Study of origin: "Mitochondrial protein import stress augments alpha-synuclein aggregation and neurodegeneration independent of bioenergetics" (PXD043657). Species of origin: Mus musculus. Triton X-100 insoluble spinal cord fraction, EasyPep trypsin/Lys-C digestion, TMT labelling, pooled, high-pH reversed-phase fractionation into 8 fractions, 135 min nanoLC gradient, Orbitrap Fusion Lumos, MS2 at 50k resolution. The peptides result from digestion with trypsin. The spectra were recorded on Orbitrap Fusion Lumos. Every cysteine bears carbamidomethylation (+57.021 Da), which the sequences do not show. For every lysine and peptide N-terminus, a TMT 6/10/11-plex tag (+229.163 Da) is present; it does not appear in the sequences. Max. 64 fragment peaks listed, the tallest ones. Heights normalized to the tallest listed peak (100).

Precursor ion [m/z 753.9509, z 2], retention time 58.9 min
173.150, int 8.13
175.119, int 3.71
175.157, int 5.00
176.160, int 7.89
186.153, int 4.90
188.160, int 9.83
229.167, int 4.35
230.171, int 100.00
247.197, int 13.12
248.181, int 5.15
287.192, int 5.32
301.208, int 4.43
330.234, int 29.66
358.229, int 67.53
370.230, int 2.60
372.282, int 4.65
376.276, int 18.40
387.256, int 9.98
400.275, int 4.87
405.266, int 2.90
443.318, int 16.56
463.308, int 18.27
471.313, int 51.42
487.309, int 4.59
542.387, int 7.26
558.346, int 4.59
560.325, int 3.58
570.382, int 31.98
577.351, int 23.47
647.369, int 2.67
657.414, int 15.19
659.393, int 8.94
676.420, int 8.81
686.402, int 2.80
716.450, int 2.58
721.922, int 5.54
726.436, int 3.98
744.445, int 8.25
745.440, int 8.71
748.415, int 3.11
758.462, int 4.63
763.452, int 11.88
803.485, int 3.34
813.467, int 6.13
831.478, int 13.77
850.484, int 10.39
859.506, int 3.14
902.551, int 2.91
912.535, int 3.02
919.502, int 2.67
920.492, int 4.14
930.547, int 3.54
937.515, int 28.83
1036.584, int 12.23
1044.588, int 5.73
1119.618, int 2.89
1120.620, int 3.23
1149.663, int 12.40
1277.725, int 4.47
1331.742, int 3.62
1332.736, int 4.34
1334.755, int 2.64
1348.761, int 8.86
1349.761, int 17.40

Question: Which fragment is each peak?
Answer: 376.276 -> y1 +K, 463.308 -> y2 +S, 577.351 -> y3 +N, 676.420 -> y4 +V, 763.452 -> y5 +S, 850.484 -> y6 +S, 937.515 -> y7 +S, 1036.584 -> y8 +V, 1149.663 -> y9 +L, 358.229 -> b1 +Q, 471.313 -> b2 +L, 570.382 -> b3 +V, 657.414 -> b4 +S, 744.445 -> b5 +S, 831.478 -> b6 +S, 930.547 -> b7 +V, 1044.588 -> b8 +N, 560.325 -> y3-NH3, 659.393 -> y4-NH3, 919.502 -> y7-H2O, 920.492 -> y7-NH3, 726.436 -> b5-H2O, 813.467 -> b6-H2O, 912.535 -> b7-H2O, 330.234 -> a1, 443.318 -> a2, 542.387 -> a3, 716.450 -> a5, 803.485 -> a6, 902.551 -> a7, 745.440 -> p-NH3++, 230.171 -> intact tag

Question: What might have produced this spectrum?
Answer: QLVSSSVNSK
Reliability: almost certain

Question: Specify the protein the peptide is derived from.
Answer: Cdc42 effector protein 4 (Cdc42ep4, Q9JM96), residues 6 to 15.

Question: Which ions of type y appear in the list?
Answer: y1, y2, y3, y4, y5, y6, y7, y8 and y9.